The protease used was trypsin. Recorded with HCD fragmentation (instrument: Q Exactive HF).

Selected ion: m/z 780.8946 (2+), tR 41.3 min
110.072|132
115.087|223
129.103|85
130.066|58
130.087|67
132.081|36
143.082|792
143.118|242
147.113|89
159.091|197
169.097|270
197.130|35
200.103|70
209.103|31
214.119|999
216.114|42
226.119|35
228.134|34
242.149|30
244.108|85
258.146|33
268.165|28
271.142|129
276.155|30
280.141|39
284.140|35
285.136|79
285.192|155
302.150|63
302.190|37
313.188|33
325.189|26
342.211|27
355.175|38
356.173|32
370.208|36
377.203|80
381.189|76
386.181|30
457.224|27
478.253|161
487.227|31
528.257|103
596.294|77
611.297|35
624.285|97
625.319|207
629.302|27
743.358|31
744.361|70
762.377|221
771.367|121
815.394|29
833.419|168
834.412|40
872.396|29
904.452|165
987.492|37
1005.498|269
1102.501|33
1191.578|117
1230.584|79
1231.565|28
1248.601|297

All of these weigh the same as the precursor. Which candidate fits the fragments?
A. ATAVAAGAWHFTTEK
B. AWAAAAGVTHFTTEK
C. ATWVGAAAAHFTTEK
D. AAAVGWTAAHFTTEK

Candidate D, AAAVGWTAAHFTTEK.

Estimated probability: 99%
Peaks accounted for: 147.113 -> y(1) +K; 276.155 -> y(2) +E; 377.203 -> y(3) +T; 478.253 -> y(4) +T; 625.319 -> y(5) +F; 762.377 -> y(6) +H; 833.419 -> y(7) +A; 904.452 -> y(8) +A; 1005.498 -> y(9) +T; 1191.578 -> y(10) +W; 596.294 -> y(10) 2+; 1248.601 -> y(11) +G; 143.082 -> b(2) +AA; 214.119 -> b(3) +A; 313.188 -> b(4) +V; 370.208 -> b(5) +G; 129.103 -> y(1)-H2O; 130.087 -> y(1)-NH3; 258.146 -> y(2)-H2O; 744.361 -> y(6)-H2O; 987.492 -> y(9)-H2O; 1230.584 -> y(11)-H2O; 1231.565 -> y(11)-NH3; 115.087 -> a(2); 285.192 -> a(4); 342.211 -> a(5); 209.103 -> internal AH; 216.114 -> internal GW-CO; 228.134 -> internal AVG; 242.149 -> internal AAV; 244.108 -> internal GW; 280.141 -> internal AAH; 285.136 -> internal HF; 356.173 -> internal AHF; 381.189 -> internal TAAH; 386.181 -> internal HFT; 487.227 -> internal HFTT; 110.072 -> imm. H; 159.091 -> imm. W